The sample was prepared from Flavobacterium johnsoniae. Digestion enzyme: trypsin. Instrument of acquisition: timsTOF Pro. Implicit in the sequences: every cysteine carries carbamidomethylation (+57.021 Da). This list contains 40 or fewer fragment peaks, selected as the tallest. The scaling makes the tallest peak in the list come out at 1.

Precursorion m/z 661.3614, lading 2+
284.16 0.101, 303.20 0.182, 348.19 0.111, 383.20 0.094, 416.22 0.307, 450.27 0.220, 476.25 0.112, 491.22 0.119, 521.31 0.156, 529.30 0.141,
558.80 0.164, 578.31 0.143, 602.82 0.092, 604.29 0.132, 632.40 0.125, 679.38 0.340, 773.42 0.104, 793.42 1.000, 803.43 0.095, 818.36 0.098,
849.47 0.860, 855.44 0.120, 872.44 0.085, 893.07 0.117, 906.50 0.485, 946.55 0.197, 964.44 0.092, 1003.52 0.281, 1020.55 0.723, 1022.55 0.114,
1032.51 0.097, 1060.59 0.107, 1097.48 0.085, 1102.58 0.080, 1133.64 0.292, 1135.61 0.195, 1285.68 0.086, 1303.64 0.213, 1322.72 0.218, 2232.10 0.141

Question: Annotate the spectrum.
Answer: 284.16 is b3-H2O, 303.20 is y3, 416.22 is b4, 450.27 is y4, 521.31 is y5, 529.30 is b5, 558.80 is y11-NH3^2, 679.38 is y7, 793.42 is y8, 872.44 is b9, 906.50 is y9, 1003.52 is y10-NH3, 1020.55 is y10, 1133.64 is y11

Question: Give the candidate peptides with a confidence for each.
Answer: TSINLNTGAFVGK [almost certain]

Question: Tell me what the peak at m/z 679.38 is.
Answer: Peak at m/z 679.38, assigned y7: the last 7 residues (TGAFVGK), charge 1+.